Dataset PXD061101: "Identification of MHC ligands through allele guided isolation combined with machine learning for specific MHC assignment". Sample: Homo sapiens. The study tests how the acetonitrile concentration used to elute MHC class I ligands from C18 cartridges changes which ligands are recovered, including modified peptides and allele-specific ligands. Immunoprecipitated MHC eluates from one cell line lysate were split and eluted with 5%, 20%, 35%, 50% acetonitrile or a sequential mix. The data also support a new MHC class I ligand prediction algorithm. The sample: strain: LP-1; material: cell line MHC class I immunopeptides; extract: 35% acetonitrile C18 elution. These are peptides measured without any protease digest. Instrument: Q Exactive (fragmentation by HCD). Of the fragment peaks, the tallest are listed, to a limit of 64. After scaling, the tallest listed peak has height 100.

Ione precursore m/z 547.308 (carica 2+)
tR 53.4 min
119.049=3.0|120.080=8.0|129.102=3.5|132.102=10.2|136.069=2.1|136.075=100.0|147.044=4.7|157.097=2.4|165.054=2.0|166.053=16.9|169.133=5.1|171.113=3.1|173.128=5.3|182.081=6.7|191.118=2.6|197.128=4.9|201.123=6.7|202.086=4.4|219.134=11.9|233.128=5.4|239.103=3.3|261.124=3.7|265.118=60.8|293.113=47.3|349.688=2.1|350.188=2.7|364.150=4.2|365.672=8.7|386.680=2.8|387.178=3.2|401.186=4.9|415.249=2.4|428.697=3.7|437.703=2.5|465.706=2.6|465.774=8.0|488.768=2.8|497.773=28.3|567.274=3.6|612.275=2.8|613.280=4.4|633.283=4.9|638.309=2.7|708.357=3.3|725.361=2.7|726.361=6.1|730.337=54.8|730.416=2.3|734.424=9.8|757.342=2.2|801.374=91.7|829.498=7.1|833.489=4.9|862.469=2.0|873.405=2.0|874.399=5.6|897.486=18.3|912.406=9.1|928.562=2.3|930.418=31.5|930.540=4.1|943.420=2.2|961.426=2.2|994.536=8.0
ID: VPYLRVTVM[Oxidation]
ID confidence: 99%
Other candidates: n/a
Chemical formula: C50H84N12O13S
Explained intensity: 42%
Cleavages seen: 5 of 8
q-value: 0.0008
Protein: Lymphocyte transmembrane adapter 1 (LAX1, Q8IWV1)
Residues: 69-77
Protein's organism: Homo sapiens
Neutral mass: 1092.601 Da
Stretches of unproven order: L4-T7
Fragment annotation: Y immonium = 136.075, y1 = 166.053, a2 = 169.133, b2 = 197.128, y2-CH4SO = 201.123, y2 = 265.118, b7^2+ = 415.249, y8-CH4SO^2+ = 465.774, y8-H2O^2+ = 488.768, y8^2+ = 497.773, y6 = 734.424, b7 = 829.498, y7-CH4SO = 833.489, y7 = 897.486, b8 = 928.562, y8-CH4SO = 930.540, y8 = 994.536